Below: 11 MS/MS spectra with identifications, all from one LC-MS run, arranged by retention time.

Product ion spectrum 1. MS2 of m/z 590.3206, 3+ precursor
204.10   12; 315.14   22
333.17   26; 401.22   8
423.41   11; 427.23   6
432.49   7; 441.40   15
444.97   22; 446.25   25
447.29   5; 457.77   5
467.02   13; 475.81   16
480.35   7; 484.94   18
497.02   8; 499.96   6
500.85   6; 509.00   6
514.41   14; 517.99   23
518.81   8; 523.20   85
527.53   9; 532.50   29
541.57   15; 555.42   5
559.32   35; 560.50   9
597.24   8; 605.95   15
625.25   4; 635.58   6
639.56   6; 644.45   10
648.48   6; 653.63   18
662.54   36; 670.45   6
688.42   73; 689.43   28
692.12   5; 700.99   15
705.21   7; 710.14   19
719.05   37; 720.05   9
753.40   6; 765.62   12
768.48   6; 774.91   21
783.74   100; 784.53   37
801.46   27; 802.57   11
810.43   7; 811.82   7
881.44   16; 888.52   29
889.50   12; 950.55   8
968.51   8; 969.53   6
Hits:
- LSHISTGGGASLELLEGK	near certain, 99%
From protein: Phosphoglycerate kinase (PGKS, Q66PT2)
Order not shown by the fragments: L1-G8
Marked peaks:
y2+: 204.10
y3-H2O+: 315.14
y3+: 333.17
y7++: 401.22
b10++: 441.40
y8++: 444.97
y4+: 446.25
y4+ isotope: 447.29
b11-H2O++: 475.81
y9++: 480.35
b11++: 484.94
y10++: 509.00
b12-H2O++: 532.50
b12++: 541.57
y5+: 559.32
y5+ isotope: 560.50
b13++: 605.95
b14++: 662.54
y6-H2O+: 670.45
y6+: 688.42
y6+ isotope: 689.43
b15++: 719.05
b8+: 753.40
b16++: 783.74
y7+: 801.46
y7+ isotope: 802.57
b9+: 810.43
b17++: 811.82
b10+: 881.44
y8+: 888.52
y8+ isotope: 889.50
b11+: 968.51
b11+ isotope: 969.53

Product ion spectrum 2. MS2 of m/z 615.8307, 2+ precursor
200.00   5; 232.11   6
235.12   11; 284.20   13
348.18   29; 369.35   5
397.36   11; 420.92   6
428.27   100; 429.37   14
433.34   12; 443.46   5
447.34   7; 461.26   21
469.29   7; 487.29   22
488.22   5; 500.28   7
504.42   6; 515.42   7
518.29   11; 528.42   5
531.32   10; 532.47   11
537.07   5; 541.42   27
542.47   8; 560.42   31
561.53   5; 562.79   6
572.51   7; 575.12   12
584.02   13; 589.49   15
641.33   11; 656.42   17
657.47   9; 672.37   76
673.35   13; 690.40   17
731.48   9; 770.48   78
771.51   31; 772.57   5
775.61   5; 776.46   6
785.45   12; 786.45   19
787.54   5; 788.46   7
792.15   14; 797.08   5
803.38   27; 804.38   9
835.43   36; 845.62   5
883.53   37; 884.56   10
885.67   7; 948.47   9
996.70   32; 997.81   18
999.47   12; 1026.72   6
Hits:
- SM(ox)LINDLPVGR	near certain, 99%
From protein: thioredoxin-dependent peroxiredoxin (prx1, W8VZ53)
Order not shown by the fragments: P8-V9, G10-R11
Marked peaks:
y2+: 232.11
b2+: 235.12
b3+: 348.18
y4+: 428.27
y4+ isotope: 429.37
a4+ or y8-H2O++: 433.34
b4+: 461.26
y5+: 541.42
y5+ isotope: 542.47
y10++: 572.51
y6+: 656.42
y6+ isotope: 657.47
b6-H2O+: 672.37
b6+: 690.40
y7+: 770.48
y7+ isotope: 771.51
b7-H2O+: 785.45
b7-NH3+: 786.45
b7-NH3+ isotope: 787.54
b7+: 803.38
b7+ isotope: 804.38
y8+: 883.53
y8+ isotope: 884.56
y9+: 996.70
y9+ isotope: 997.81
b9+: 999.47

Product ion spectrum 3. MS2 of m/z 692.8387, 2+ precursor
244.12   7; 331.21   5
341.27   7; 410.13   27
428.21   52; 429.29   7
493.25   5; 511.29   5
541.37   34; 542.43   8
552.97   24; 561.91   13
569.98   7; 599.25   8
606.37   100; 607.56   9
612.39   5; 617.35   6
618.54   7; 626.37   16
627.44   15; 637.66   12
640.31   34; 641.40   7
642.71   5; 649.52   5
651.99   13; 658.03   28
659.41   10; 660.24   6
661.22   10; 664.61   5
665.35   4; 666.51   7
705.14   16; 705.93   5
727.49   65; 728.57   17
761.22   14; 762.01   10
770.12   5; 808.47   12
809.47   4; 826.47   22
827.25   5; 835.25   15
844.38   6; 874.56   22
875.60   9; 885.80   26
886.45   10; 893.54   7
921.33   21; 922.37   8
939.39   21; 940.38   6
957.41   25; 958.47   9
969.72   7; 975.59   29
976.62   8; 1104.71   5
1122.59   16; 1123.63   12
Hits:
- MMM(ox)TFSVIPSPK	near certain, 99%
Order not shown by the fragments: P11-K12
Marked peaks:
y2+: 244.12
y3+: 331.21
b3+: 410.13
y4+: 428.21
y4+ isotope: 429.29
b4-H2O+: 493.25
b4+: 511.29
y5+: 541.37
y5+ isotope: 542.43
y10-H2O++: 552.97
y10++: 561.91
y6+: 640.31
y6+ isotope: 641.40
y7+: 727.49
y7+ isotope: 728.57
b7+: 844.38
y8+: 874.56
y8+ isotope: 875.60
b8-H2O+: 939.39
b8-H2O+ isotope: 940.38
b8+: 957.41
b8+ isotope: 958.47
y9+: 975.59
y9+ isotope: 976.62
y10-H2O+: 1104.71
y10+: 1122.59
y10+ isotope: 1123.63

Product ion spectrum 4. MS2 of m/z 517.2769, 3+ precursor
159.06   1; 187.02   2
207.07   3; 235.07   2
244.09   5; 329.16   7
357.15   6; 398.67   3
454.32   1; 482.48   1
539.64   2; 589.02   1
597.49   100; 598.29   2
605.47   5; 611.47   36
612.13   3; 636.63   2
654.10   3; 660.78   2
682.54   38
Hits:
- DAGIPWVILGHSER	very likely, 90%
From protein: Triosephosphate isomerase (Q6VEG6)
Order not shown by the fragments: D1-A2, P5-R14
Marked peaks:
b2+: 187.02
b3+: 244.09
a4+: 329.16
b4+: 357.15
y10+++: 398.67
y10++: 597.49
y11++: 654.10
y12++: 682.54

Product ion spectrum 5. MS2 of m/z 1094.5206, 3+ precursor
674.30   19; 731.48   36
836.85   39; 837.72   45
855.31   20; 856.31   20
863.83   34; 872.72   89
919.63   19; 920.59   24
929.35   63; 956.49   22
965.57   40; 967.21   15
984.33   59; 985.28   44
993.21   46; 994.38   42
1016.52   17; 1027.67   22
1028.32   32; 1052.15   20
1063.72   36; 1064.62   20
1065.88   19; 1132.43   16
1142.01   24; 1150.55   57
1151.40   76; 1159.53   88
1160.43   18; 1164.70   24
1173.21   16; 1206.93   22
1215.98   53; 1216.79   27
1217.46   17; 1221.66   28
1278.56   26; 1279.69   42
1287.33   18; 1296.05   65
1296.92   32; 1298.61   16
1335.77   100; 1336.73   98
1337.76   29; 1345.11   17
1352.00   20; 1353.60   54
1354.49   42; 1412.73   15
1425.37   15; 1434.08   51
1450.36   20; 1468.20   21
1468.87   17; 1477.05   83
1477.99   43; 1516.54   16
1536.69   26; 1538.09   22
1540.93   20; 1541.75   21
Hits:
- EAESC(cam)DC(cam)LQGFQIAHSLGGGTGSGMGTLLISK	near certain, 99%
Order not shown by the fragments: E1-E3, S4-C5, Q9-G10, A14-L17, G22-S23, G24-M25, G26-K32
Marked peaks:
b6-H2O+: 674.30
y7+: 731.48
y19++: 872.72
y9+: 919.63
y20++: 929.35
y21++: 993.21
y11+: 1063.72
y11+ isotope: 1064.62
b10-H2O+: 1132.43
b10+: 1150.55
y24++: 1159.53
y12+: 1164.70
b23-H2O++: 1173.21
y25-H2O++: 1206.93
y25++: 1215.98
y13+: 1221.66
y26++: 1296.05
y15+: 1335.77
y15+ isotope: 1336.73
y27++: 1353.60
y29++: 1477.05

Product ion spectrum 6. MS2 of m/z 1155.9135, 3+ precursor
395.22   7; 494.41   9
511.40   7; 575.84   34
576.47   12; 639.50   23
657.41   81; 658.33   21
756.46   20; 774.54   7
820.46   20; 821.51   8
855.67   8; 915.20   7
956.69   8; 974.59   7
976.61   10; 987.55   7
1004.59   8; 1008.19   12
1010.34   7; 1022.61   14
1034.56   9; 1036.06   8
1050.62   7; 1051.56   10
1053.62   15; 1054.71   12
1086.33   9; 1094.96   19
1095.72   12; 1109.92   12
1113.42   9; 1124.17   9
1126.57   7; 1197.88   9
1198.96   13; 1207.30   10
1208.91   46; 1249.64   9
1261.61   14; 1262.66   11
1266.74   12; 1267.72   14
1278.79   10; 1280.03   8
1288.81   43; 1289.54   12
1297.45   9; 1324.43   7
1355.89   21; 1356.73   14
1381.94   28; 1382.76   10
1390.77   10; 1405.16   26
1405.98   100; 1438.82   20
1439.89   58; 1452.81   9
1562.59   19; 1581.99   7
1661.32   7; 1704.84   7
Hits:
- TIQFVDWC(cam)PTGFKC(cam)GINYQPPTVVPGGDLAK	very likely, 90%
Order not shown by the fragments: T1-Q3, F4-D6, P9-T10, G11-F12, K13-Y18, P25-K31
Marked peaks:
y12++: 575.84
y7+: 657.41
y7+ isotope: 658.33
y8+: 756.46
y9+: 855.67
y10+: 956.69
b8+: 1050.62
y11+: 1053.62
y11+ isotope: 1054.71
b18++: 1094.96
y21++: 1109.92
b20++: 1207.30
y23++: 1208.91
y13-NH3+: 1261.61
y13-NH3+ isotope: 1262.66
y13+: 1278.79
y24++: 1288.81
b23++: 1355.89
y25++: 1381.94
b24++: 1405.16
b12+: 1452.81
y28++: 1562.59

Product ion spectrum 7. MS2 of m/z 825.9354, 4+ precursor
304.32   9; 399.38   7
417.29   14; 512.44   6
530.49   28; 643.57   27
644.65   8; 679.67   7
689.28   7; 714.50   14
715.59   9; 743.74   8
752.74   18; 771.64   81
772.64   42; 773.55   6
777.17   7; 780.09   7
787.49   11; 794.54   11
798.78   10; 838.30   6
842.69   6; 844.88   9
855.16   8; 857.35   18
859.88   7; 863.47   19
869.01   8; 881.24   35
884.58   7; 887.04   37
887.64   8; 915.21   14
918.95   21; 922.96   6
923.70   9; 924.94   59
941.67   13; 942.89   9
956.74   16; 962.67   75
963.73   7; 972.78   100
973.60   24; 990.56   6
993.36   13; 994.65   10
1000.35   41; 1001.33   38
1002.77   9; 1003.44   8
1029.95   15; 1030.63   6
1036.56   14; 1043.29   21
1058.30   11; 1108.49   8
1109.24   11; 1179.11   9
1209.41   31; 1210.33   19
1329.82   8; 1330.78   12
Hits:
- KLADNC(cam)TGLQGFLAFHAVGGGTGSGLGALLLER	near certain, 99%
From protein: Tubulin alpha chain (Q9AQX2)
Order not shown by the fragments: K1-L9, Q10-H16, T22-S24
Marked peaks:
y2+: 304.32
y3-H2O+: 399.38
y3+: 417.29
y4-H2O+: 512.44
y4+: 530.49
y5+: 643.57
y5+ isotope: 644.65
y15++: 679.67
y6+: 714.50
y7+: 771.64
y7+ isotope: 772.64
y24+++: 777.17
b27+++: 863.47
y8+: 884.58
b16++: 887.64
b17++: 922.96
b29+++: 924.94
y9+: 941.67
b18++: 972.78
b31+++: 1000.35
b20++: 1029.95
b32+++: 1043.29
b21++: 1058.30
b25++: 1209.41
b28++: 1329.82

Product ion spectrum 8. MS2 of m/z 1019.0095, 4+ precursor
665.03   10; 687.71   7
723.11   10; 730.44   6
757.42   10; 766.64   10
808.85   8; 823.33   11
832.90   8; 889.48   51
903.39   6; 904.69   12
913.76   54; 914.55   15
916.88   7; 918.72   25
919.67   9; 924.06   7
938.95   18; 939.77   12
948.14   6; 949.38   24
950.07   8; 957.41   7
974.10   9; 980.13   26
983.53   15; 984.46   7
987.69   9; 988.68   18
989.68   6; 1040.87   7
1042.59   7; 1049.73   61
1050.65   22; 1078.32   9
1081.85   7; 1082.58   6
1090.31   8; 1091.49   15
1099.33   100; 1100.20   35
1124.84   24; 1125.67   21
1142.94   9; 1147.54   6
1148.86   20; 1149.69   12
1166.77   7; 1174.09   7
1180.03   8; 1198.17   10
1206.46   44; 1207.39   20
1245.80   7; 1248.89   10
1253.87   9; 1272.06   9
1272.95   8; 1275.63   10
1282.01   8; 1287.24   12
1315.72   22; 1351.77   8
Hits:
- TIVMGVNHTEYQASMDVVSNASC(cam)TTNC(cam)LAPLVHVLLK	very likely, 90%
From protein: Glyceraldehyde-3-phosphate dehydrogenase (gapC, Q43311)
Order not shown by the fragments: T1-I2, V3-E10, Y11-A13, S14-M15, S19-A21, S22-A29, P30-K37
Marked peaks:
b13++: 723.11
b16++: 889.48
y16++: 913.76
y8+: 918.72
y8+ isotope: 919.67
b17++: 938.95
b18++: 988.68
y19++: 1049.73
b10+: 1082.58
y20++: 1099.33
b21++: 1124.84
y21++: 1148.86
y22++: 1206.46
y23++ or b35+++: 1272.06
y35+++: 1287.24

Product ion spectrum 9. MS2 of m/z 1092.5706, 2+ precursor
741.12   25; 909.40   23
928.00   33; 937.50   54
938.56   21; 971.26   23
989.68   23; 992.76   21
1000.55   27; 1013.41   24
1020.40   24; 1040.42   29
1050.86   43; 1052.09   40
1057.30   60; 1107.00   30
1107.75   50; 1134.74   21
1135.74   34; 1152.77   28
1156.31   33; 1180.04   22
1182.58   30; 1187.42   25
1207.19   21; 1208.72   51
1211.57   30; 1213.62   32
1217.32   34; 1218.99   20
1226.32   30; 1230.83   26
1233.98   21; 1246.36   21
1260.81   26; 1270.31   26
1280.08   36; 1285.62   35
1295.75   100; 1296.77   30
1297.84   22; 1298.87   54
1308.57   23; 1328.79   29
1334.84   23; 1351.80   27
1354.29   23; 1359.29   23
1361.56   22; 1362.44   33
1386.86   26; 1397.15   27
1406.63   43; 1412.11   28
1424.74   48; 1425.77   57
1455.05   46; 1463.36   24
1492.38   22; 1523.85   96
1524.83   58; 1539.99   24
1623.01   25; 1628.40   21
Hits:
- LGVEYVVESTGLFTEADKAR	very likely, 90%
From protein: Glyceraldehyde-3-phosphate dehydrogenase (gapC, Q43311)
Order not shown by the fragments: L1-Y5, F13-R20
Marked peaks:
y8+: 937.50
y8+ isotope: 938.56
y10+: 1107.75
b11+: 1134.74
y11+: 1208.72
y12+: 1295.75
y12+ isotope: 1296.77
y13+: 1424.74
y14+: 1523.85
y14+ isotope: 1524.83
y15+: 1623.01

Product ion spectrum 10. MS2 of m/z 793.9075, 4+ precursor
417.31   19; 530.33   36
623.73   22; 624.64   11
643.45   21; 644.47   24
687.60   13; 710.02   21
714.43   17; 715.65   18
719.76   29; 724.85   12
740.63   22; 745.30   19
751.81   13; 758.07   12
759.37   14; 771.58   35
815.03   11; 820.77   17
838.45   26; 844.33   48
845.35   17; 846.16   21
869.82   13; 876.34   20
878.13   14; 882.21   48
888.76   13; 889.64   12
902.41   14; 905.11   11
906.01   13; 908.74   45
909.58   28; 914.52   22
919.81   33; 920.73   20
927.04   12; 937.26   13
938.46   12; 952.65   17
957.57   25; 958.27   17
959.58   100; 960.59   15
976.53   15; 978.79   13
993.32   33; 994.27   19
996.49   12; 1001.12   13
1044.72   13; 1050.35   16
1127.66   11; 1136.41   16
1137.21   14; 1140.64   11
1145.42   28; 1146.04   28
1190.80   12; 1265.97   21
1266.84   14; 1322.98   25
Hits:
- LADNC(cam)TGLQGFLAFHAVGGGTGSGLGALLLER	very likely, 90%
From protein: Tubulin alpha chain (Q9AQX2)
Order not shown by the fragments: L1-V17, G19-T21, G22-G24, L30-R32
Marked peaks:
y3+: 417.31
y4+: 530.33
y5+: 643.45
y6+: 714.43
y7+: 771.58
b17++: 908.74
b18++: 937.26
b21++: 1044.72
b24++: 1145.42
b27++: 1265.97

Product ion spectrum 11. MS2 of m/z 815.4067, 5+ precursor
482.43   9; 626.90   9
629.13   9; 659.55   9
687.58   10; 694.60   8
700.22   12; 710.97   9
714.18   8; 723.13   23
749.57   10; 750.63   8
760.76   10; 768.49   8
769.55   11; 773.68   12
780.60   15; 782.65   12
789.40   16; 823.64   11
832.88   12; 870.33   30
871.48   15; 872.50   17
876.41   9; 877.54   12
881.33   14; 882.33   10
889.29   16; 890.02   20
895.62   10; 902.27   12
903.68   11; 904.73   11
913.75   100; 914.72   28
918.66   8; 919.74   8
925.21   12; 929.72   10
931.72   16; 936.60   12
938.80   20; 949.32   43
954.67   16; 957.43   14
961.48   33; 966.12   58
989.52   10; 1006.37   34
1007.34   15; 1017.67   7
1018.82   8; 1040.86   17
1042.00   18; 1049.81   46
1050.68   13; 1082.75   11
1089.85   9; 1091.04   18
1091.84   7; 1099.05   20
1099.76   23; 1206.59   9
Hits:
- TIVMGVNHTEYQASMDVVSNASC(cam)TTNC(cam)LAPLVHVLLK	very likely, 90%
From protein: Glyceraldehyde-3-phosphate dehydrogenase (gapC, Q43311)
Order not shown by the fragments: T1-Q12, S14-V17, C23-L28, P30-K37
Marked peaks:
b12++: 687.58
b13++: 723.13
y15++: 870.33
y16++: 913.75
y8+: 918.66
y17++: 949.32
y9+: 989.52
y18++: 1006.37
y19++: 1049.81
y20++: 1099.05

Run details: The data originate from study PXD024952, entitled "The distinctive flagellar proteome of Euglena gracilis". Material from Euglena gracilis was analysed. Recorded for this sample: strain: Z1; medium: Hutner's medium; material: flagellar fraction. The proteins had been digested by trypsin. The mass spectrometer used was LTQ Orbitrap Velos, with CID as the fragmentation method. MS2 resolution: low (0.5 m/z tolerance).